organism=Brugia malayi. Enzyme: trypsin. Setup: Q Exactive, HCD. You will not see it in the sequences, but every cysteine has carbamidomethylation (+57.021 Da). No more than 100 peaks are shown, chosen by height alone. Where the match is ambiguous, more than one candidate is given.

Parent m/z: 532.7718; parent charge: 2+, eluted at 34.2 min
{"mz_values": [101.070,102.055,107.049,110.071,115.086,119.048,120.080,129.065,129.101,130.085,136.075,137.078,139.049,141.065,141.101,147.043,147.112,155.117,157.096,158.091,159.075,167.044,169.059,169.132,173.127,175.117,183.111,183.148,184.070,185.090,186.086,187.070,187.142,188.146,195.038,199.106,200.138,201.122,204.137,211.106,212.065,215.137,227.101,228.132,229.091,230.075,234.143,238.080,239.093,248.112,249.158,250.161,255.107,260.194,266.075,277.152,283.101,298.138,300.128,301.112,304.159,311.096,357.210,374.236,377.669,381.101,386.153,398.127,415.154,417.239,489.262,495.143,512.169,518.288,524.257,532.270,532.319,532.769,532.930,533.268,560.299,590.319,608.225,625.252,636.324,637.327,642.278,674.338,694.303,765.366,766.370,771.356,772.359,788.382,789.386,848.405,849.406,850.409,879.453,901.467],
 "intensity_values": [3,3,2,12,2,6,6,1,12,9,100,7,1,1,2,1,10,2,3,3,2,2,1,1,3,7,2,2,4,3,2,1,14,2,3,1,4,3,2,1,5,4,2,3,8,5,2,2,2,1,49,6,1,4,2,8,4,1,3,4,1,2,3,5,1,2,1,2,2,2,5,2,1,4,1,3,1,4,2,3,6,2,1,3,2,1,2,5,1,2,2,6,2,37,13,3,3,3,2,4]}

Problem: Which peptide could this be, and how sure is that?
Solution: YINNADNLK
ID confidence: confident

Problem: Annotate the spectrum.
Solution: 136.075 = imm(Y) | 249.158 = a2+ | 788.382 = y7+ | 789.386 = y7+ iso1 | 129.101 = y1-H2O+ | 147.112 = y1+ | 130.085 = y1-NH3+ | 277.152 = b2+ | 229.091 = int(NN) | 137.078 = imm(Y) iso1 | 560.299 = y5+ | 250.161 = a2+ iso1 | 771.356 = y7-NH3+ | 489.262 = y4+ | 674.338 = y6+ | 374.236 = y3+ | 230.075 = int(DN) | 260.194 = y2+ | 532.769 = prec++ | 200.138 = int(IN-CO) | 901.467 = y8+ | 301.112 = int(NAD) | 300.128 = int(NNA) | 357.210 = y3-NH3+ | 158.091 = int(NA-CO) | 533.268 = prec++ iso1 | 228.132 = int(IN) | 772.359 = y7-NH3+ iso1 | 186.086 = int(NA) | 159.075 = int(AD-CO) | 415.154 = int(NNAD) | 187.070 = int(AD) | 524.257 = prec-NH3++

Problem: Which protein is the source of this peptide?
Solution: Bm13872 (Bm13872, A0A0K0IZC6), residues 250 to 258.

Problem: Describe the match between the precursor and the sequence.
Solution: -0.7 ppm, based on a calculated m/z of 532.7722.